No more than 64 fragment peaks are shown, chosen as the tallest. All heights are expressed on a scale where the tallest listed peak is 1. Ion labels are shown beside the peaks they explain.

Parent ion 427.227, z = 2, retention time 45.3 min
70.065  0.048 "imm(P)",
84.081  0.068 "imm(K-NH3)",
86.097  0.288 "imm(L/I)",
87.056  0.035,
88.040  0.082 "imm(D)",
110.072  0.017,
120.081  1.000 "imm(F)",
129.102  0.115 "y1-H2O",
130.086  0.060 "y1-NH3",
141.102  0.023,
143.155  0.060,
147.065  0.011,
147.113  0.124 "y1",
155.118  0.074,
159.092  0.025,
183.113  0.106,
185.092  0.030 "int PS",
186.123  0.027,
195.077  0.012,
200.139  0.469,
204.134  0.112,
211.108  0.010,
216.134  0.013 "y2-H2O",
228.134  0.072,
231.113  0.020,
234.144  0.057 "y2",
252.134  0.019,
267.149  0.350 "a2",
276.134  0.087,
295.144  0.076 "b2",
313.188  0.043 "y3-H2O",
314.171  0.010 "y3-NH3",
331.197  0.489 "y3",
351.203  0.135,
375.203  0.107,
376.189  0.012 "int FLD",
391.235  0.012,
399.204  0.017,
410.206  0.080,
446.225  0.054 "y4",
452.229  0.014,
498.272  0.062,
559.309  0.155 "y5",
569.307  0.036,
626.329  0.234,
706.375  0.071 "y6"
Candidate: FFLDPSK
How sure: very high, 99%
Elemental formula: C42H60N8O11 | Share of listed intensity explained: 63% | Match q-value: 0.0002 | Protein: TBP-associated factor 6 (SMACR_05148, A0A8S8ZQZ1) | Position in protein: 341-347 | Order taken from the database: none
Likely co-fragmented peptide: NLGAFFGK (2+), giving y2 204.134, b2 228.134, y3 351.203, y4 498.272, y5 569.307, y6 626.329

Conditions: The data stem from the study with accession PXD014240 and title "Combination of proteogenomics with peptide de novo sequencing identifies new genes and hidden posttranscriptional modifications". Origin (species): Sordaria macrospora. The sample: strain: R19027 (wild type); genotype: wild type; genome: PRJNA391581; material: mycelium; time: 7 days; medium: BMM liquid medium; method: trypsin digestion, pH 8. The protease used was trypsin.